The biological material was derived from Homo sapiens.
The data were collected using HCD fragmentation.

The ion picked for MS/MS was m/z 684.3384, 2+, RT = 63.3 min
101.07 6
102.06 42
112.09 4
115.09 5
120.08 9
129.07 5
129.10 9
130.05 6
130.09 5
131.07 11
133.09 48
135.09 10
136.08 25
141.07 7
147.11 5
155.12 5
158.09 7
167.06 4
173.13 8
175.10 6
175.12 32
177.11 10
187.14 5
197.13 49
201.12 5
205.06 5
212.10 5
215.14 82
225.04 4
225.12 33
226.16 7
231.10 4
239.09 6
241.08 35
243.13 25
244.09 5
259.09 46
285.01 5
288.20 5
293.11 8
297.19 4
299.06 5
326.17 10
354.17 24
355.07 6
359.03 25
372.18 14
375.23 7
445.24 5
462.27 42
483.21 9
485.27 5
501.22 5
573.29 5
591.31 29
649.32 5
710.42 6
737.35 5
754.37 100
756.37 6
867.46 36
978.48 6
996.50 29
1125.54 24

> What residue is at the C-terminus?
Arginine (R).

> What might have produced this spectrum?
ELEEIYESSIR
Probability: 99%

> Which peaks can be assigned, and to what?
754.37 (y6); 215.14 (a2); 259.09 (int. EE); 102.06 (a1); 462.27 (y4); 867.46 (y7); 241.08 (int. EE-H2O); 225.12 (b2-H2O); 175.12 (y1); 996.50 (y8); 591.31 (y5); 243.13 (b2); 136.08 (Imm-Y); 354.17 (b3-H2O); 1125.54 (y9); 372.18 (b3); 483.21 (b4-H2O); 173.13 (int. SI-CO); 293.11 (int. YE); 375.23 (y3); 158.09 (y1-NH3); 445.24 (y4-NH3); 501.22 (b4); 201.12 (int. SI); 288.20 (y2); 573.29 (y5-H2O); 737.35 (y6-NH3); 231.10 (int. EE-CO); 112.09 (Imm-R-NH3)